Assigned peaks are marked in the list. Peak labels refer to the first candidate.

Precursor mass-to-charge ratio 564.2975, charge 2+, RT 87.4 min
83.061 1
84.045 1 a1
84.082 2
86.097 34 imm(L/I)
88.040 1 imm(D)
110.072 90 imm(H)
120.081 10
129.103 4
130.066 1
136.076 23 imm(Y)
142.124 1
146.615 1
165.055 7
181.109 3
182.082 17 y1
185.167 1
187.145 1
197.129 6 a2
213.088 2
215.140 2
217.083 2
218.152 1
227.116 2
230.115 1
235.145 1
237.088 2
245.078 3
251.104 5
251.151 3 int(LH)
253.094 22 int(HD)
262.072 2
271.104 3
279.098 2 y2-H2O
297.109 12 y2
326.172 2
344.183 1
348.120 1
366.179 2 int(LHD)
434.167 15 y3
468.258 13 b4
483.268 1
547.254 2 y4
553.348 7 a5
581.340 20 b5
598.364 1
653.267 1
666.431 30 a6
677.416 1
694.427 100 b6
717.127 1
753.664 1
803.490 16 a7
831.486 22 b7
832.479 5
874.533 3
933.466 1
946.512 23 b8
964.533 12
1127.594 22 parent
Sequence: (-17.03)-QLSRLLHDY
Confidence: firm
Mods: cyclisation to pyroglutamate on the N-terminus; Molecular formula: C51H78N14O15; Calculated monoisotopic mass: 1126.5771 Da; Precursor error: +3.0 ppm; Matched intensity: 84%; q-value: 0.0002; Neutral mass: 1126.580 Da; Residues the ladder does not order: Q1-R4

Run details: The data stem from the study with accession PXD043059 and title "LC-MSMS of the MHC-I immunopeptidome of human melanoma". The origin of the sample is Homo sapiens. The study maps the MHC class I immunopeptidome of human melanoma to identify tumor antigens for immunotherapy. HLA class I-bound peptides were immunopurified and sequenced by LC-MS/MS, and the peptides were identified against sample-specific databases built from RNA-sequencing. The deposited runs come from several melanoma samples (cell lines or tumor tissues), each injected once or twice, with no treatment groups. Protease treatment was omitted before the peptides were measured. The spectra were recorded on orbitrap.